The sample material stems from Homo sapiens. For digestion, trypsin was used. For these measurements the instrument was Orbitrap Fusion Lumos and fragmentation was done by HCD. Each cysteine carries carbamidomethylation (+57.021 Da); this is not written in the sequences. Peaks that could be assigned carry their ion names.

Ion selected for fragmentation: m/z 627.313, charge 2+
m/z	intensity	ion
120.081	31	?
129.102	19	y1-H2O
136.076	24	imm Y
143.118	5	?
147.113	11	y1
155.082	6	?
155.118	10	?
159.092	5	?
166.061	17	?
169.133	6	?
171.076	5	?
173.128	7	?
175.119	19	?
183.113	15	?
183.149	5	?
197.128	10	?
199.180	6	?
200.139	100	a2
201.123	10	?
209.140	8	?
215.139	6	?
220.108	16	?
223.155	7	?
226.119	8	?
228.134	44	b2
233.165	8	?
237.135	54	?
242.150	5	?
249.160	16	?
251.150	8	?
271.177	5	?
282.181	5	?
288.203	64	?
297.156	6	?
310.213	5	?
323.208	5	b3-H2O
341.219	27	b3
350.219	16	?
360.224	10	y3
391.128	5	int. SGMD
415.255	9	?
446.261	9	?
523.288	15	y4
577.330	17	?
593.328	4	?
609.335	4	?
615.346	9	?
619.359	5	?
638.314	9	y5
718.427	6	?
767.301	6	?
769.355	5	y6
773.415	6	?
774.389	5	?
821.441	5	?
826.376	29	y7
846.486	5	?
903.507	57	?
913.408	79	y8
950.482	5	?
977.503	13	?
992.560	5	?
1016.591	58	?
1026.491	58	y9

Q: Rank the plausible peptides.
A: NLLSGMDYNVK [very high, 99%]